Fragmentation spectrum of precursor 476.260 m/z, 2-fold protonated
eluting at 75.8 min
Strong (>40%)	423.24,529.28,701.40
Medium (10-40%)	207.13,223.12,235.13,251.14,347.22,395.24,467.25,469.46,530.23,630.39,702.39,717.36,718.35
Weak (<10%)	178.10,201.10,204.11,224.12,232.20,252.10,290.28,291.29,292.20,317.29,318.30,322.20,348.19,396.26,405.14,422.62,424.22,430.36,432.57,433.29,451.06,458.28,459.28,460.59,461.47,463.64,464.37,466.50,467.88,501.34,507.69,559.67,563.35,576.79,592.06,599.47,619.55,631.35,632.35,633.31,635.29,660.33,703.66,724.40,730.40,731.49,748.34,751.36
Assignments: 204.11 is y2, 317.29 is y3, 430.36 is y4, 501.34 is y5, 630.39 is y6, 701.40 is y7, 251.14 is b2, 322.20 is b3, 635.29 is b6, 748.34 is b7, 730.40 is b7-H2O, 223.12 is a2, 467.25 is p-H2O++, 631.35 is y6 isotope, 702.39 is y7 isotope
Top candidate: SYAEALLGK (almost certain, 99%)
Modifications: none
Theoretical neutral mass: 950.5073 Da
Share of listed intensity explained: 37%
Backbone bonds with an ion: 6 of 8
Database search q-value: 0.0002

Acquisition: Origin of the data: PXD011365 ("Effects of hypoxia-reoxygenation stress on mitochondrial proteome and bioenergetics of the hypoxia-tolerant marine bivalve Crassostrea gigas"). Material from Magallana gigas was analysed. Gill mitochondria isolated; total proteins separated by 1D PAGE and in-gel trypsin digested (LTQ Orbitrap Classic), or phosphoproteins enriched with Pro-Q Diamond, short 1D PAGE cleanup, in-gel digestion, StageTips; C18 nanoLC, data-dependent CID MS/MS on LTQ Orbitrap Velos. Sample details: material: gill mitochondria; extract: phosphoprotein-enriched mitochondrial proteins. The protease here was trypsin. MS2 fragmentation method: CID. The fragment scans are low resolution (about ±0.5 m/z).